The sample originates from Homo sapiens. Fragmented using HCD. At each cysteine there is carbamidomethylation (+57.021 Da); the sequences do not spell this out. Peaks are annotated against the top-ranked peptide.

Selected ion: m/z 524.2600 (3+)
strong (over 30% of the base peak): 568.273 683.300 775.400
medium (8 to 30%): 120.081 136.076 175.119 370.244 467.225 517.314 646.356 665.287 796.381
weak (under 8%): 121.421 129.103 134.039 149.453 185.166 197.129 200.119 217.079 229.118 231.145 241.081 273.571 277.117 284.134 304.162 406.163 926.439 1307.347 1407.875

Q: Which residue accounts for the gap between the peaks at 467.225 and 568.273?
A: Observed 101.048, residue mass 101.048, matched to threonine (T).

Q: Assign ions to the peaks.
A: [(175.119, "y1+"), (304.162, "y2+"), (467.225, "y3+"), (568.273, "y4+"), (683.300, "y5+"), (796.381, "y6+"), (370.244, "b4+"), (517.314, "b5+"), (646.356, "b6+"), (775.400, "b7+"), (665.287, "y5-H2O+"), (229.118, "internal ID"), (277.117, "internal FE"), (406.163, "internal FEE"), (120.081, "Imm-F"), (136.076, "Imm-Y")]

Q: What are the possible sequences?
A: KAAVFEEIDTYER (90%)

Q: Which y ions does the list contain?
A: y1, y2, y3, y4, y5 and y6.

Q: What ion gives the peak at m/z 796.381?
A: The identity of the m/z 796.381 peak is y6+: the last 6 residues (IDTYER), charge 1+.